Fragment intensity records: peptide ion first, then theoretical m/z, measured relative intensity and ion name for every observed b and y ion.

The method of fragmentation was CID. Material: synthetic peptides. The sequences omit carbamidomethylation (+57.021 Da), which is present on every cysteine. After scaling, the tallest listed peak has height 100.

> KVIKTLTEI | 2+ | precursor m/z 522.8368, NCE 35
228.171	9	b2
261.145	7	y2
341.255	22	b3
342.244	4	b6^2+
362.192	11	y3
392.768	7	b7^2+
409.255	15	y7^2+
457.289	50	b8^2+
458.789	7	y8^2+
469.350	33	b4
475.276	6	y4
570.397	4	b5
576.324	7	y5
683.481	15	b6
704.419	26	y6
784.529	28	b7
817.503	100	y7
913.572	13	b8
916.571	81	y8

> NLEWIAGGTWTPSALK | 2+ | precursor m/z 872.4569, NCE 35
260.197	2	y2
331.234	2	y3
357.177	11	b3
418.266	3	y4
452.250	1	y8^2+
480.761	1	y9^2+
515.319	73	y5
543.256	23	b4
544.790	7	y11^2+
601.332	1	y12^2+
616.366	46	y6
656.340	33	b5
694.372	6	y13^2+
727.377	37	b6
758.893	23	y14^2+
784.399	17	b7
802.446	36	y7
841.420	21	b8
903.493	16	y8
942.468	20	b9
960.515	36	y9
1017.536	100	y10
1088.573	80	y11
1128.547	16	b10
1201.658	30	y12
1229.595	43	b11
1326.648	1	b12
1387.737	18	y13
1413.680	2	b13
1484.717	7	b14
1516.779	3	y14
1597.801	9	b15

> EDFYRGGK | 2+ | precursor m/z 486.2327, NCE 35
245.077	6	b2
261.156	12	y3
356.158	12	b5^2+
364.198	100	y6^2+
384.669	6	b6^2+
392.145	6	b3
413.180	29	b7^2+
417.257	12	y4
421.711	47	y7^2+
580.320	18	y5
711.310	12	b5
727.389	18	y6
825.353	24	b7
842.416	12	y7

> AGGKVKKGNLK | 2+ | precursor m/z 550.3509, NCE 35
186.087	2	b3
260.197	4	y2
314.182	6	b4
374.240	3	y3
393.763	1	y7^2+
413.251	21	b5
420.756	7	b9^2+
431.261	9	y4
457.811	3	y8^2+
477.298	17	b10^2+
486.322	86	y9^2+
514.832	15	y10^2+
541.346	100	b6
559.356	2	y5
669.441	8	b7
687.451	14	y6
726.462	2	b8
786.520	16	y7
840.505	3	b9
953.589	8	b10
971.636	5	y9

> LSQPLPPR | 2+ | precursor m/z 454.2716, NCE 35
175.119	4	y1
201.123	3	b2
241.658	1	y4^2+
272.172	3	y2
290.184	2	y5^2+
329.182	14	b3
354.214	18	y6^2+
369.224	34	y3
397.730	3	y7^2+
426.235	6	b4
482.309	3	y4
539.319	16	b5
579.361	100	y5
707.420	2	y6
733.424	1	b7

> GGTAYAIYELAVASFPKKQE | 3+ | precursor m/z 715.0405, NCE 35
216.098	1	b3
287.135	4	b4
388.719	1	y6^2+
404.214	2	y3
432.235	8	y7^2+
450.198	5	b5
517.287	22	y9^2+
521.235	3	b6
552.806	2	y10^2+
609.348	3	y11^2+
629.362	2	y5
634.320	5	b7
673.869	8	y12^2+
755.401	36	y13^2+
776.430	1	y6
797.383	1	b8
811.943	36	y14^2+
847.462	79	y15^2+
863.462	2	y7
870.454	1	b17^2+
928.993	100	y16^2+
934.499	2	y8
964.512	15	y17^2+
998.531	4	b19^2+

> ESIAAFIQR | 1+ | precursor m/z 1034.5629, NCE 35
303.178	1	y2
330.166	1	b3
401.203	2	b4
416.262	5	y3
472.240	19	b5
563.330	6	y4
619.309	7	b6
634.367	8	y5
705.404	7	y6
732.393	2	b7
818.488	7	y7
860.451	1	b8
905.520	100	y8

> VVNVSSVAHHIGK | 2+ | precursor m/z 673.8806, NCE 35
199.144	4	b2
204.134	5	y2
313.187	29	b3
317.218	13	y3
381.224	1	y7^2+
412.255	11	b4
424.741	1	y8^2+
447.246	2	b9^2+
454.277	26	y4
468.257	6	y9^2+
499.287	7	b5
515.775	13	b10^2+
517.791	6	y10^2+
572.317	11	b11^2+
574.812	88	y11^2+
586.320	5	b6
591.336	30	y5
600.828	10	b12^2+
624.346	22	y12^2+
662.373	37	y6
685.388	2	b7
756.425	6	b8
761.442	17	y7
848.474	36	y8
893.484	24	b9
935.506	100	y9
1030.543	24	b10
1034.574	15	y10
1143.627	34	b11
1148.617	26	y11
1200.648	4	b12

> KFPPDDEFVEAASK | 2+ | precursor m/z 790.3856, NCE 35
276.171	2	b2
376.219	2	y4
585.303	1	b5
604.330	3	y6
652.804	100	y12^2+
700.330	3	b6
717.333	2	b13^2+
726.338	22	y13^2+
751.398	1	y7
880.441	3	y8
995.468	3	y9
1204.552	1	b10
1207.548	7	y11
1304.600	14	y12
1346.626	1	b12
1451.669	2	y13

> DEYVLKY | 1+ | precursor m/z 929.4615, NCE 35
310.176	15	y2
408.140	100	b3
423.260	23	y3
507.209	97	b4
522.329	11	y4
620.293	52	b5
685.392	23	y5
748.388	26	b6
814.435	31	y6

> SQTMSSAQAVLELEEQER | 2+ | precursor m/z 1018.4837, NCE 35
304.162	1	y2
317.146	3	b3
432.220	10	y3
448.186	2	b4
535.218	3	b5
561.263	24	y4
622.250	5	b6
672.344	7	y11^2+
690.305	50	y5
693.287	5	b7
707.862	2	y12^2+
751.378	1	y13^2+
794.894	5	y14^2+
803.389	62	y6
821.346	10	b8
860.415	4	y15^2+
892.383	22	b9
910.938	23	y16^2+
932.432	68	y7
974.968	47	y17^2+
991.451	43	b10
1045.516	100	y8
1104.535	19	b11
1144.584	48	y9
1215.622	55	y10
1233.578	17	b12
1343.680	35	y11
1346.662	20	b13
1414.717	18	y12
1475.705	12	b14
1501.749	17	y13
1588.781	18	y14
1604.747	6	b15
1719.822	4	y15
1732.806	3	b16
1820.870	1	y16
1861.848	5	b17

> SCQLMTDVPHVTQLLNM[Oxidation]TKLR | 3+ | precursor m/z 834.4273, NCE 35
248.070	3	b2
288.203	2	y2
376.129	9	b3
416.298	1	y3
446.258	3	y7^2+
489.213	11	b4
585.258	6	b10^2+
617.353	4	y10^2+
620.253	8	b5
664.381	2	y5
666.887	3	y11^2+
685.316	4	b12^2+
721.301	8	b6
735.417	6	y12^2+
749.345	8	b13^2+
778.424	7	y6
783.943	42	y13^2+
805.887	8	b14^2+
862.429	3	b15^2+
891.508	38	y7
919.450	4	b16^2+
935.396	4	b8
941.514	94	y16^2+
992.968	3	b17^2+
1004.592	3	y8
1007.035	100	y17^2+
1032.449	4	b9
1043.492	2	b18^2+
1063.577	60	y18^2+
1107.539	2	b19^2+
1127.606	32	y19^2+
1132.651	4	y9
1164.081	4	b20^2+
1169.508	19	b10
1207.621	1	y20^2+
1233.698	3	y10
1369.624	2	b12